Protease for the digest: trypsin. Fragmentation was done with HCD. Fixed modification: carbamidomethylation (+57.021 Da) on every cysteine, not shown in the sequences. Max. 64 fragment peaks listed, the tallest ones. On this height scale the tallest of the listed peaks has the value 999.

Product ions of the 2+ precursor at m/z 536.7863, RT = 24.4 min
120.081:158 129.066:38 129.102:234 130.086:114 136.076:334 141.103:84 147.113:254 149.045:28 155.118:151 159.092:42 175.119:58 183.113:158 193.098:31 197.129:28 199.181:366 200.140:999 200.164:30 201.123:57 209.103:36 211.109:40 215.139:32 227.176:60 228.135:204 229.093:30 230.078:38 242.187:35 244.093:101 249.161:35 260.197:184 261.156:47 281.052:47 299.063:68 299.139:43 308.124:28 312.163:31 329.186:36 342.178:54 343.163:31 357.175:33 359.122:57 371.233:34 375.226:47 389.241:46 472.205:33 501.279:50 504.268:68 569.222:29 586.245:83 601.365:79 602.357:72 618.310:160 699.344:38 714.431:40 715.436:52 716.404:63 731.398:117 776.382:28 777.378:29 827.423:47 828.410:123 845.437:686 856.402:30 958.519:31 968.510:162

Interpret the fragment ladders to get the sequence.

From precursor m/z 536.7863 and charge 2+, the neutral mass comes to 1071.558 Da.

y ladder, read from the C-terminal end, beginning with water plus a proton (19.018):
y1 147.113: +128.095 = K
y2 260.197: +113.084 = L/I
y3 389.241: +129.044 = E
y4 504.268: +115.027 = D
y5 618.310: +114.042 = N
y6 731.398: +113.088 = L/I
y7 845.437: +114.039 = N
y8 958.519: +113.082 = L/I
From: last y ion; to: whole peptide (MH+); difference: 114.05 = N

Stepping through the b ions from the N-terminus, beginning from a proton (1.007):
b2 228.135: +227.128 = perhaps A + R, or L/I + N, or Q + V (order unknown)
b3 342.178: +114.043 = N

Record: peptide NININDELK, matched; mass 1071.556 Da, calculated. The mass differences alone cannot distinguish L from I.

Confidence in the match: very strong, 99%
What each peak is: [(129.10, "y(1)-H2O"), (130.09, "y(1)-NH3"), (147.11, "y(1)"), (200.14, "a(2)"), (211.11, "b(2)-NH3"), (228.14, "b(2)"), (230.08, "internal-ND"), (242.19, "y(2)-H2O"), (260.20, "y(2)"), (342.18, "b(3)"), (343.16, "internal-IND"), (359.12, "internal-NDE"), (371.23, "y(3)-H2O"), (389.24, "y(3)"), (472.21, "internal-INDE"), (504.27, "y(4)"), (618.31, "y(5)"), (731.40, "y(6)"), (827.42, "y(7)-H2O"), (828.41, "y(7)-NH3"), (845.44, "y(7)"), (958.52, "y(8)")]